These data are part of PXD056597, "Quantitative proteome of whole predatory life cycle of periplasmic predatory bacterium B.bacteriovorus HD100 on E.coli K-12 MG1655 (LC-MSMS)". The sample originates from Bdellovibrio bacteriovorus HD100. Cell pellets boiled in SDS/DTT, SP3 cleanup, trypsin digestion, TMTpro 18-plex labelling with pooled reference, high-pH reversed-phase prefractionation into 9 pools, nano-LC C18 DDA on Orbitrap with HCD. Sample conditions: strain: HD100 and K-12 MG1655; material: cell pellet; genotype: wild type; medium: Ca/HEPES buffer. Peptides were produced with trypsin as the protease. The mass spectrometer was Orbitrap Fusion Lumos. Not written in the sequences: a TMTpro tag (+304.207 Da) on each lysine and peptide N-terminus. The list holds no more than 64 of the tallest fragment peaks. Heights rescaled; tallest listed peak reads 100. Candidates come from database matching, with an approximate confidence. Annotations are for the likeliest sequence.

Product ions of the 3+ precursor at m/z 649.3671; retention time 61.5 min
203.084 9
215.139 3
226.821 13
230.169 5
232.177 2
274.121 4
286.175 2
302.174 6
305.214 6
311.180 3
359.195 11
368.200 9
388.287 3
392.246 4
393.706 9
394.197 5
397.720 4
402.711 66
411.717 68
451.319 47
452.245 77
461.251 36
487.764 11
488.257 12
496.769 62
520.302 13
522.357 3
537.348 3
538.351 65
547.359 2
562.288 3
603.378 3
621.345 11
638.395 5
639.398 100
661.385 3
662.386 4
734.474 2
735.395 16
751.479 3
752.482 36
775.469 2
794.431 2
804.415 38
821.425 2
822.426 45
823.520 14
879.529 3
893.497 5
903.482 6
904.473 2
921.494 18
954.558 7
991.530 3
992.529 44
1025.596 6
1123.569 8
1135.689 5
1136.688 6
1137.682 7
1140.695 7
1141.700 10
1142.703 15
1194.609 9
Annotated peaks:
451.319 → y1
538.351 → y2
639.398 → y3
752.482 → y4
823.520 → y5
954.558 → y6
1025.596 → y7
392.246 → b1
520.302 → b2
621.345 → b3
735.395 → b4
822.426 → b5
921.494 → b6
992.529 → b7
1123.569 → b8
1194.609 → b9
734.474 → y4-H2O
804.415 → b5-H2O
903.482 → b6-H2O
904.473 → b6-NH3
794.431 → a5
893.497 → a6
203.084 → internal AM
215.139 → internal IT
274.121 → internal AMA
286.175 → internal AIT
305.214 → cleaved tag
Rank 1: SQTNSVAMAITSK (prob. 0.99)
Molecular formula: C70[13C]14H146N18[15N]4O27S | Error: -0.2 ppm | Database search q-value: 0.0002 | Protein match: ATP synthase subunit b (atpF, Q6MGM2) | Location: 128-140 | Neutral mass: 1945.079 Da | Residues the ladder does not order: none